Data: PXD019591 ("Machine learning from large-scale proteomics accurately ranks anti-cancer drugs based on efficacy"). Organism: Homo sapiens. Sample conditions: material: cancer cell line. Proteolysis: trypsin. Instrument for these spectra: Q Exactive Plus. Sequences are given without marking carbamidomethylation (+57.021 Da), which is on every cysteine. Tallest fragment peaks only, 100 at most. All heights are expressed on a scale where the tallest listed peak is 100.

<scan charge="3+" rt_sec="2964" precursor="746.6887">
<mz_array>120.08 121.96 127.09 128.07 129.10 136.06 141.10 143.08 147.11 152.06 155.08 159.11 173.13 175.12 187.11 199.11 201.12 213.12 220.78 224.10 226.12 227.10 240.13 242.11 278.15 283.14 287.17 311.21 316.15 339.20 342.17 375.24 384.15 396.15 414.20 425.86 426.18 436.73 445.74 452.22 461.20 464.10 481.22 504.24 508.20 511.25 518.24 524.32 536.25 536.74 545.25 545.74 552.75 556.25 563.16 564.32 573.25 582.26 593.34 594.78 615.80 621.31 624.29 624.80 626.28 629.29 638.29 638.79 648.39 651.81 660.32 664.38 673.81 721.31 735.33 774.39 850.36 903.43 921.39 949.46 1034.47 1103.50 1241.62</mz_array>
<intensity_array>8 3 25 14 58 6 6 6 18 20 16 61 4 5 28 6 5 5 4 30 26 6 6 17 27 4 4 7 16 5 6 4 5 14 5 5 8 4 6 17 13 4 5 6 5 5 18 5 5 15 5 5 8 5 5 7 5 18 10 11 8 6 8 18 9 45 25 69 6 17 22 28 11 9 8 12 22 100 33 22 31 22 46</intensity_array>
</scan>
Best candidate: QNSTS(+79.97)LTGKPGALPANLDDMK
ID confidence: tentative
Also possible: QNS(+79.97)TSLTGKPGALPANLDDMK, doubtful; QNST(+79.97)SLTGKPGALPANLDDMK, doubtful
The peaks do not settle the modification site.
Species: Homo sapiens; Neutral mass: 2237.044 Da
Peak annotations (best match):
129.10	y1-H2O
147.11	y1
278.15	y2
452.22	y8^2+
508.20	y4
621.31	y12^2+
735.33	y6
903.43	y8
1241.62	y12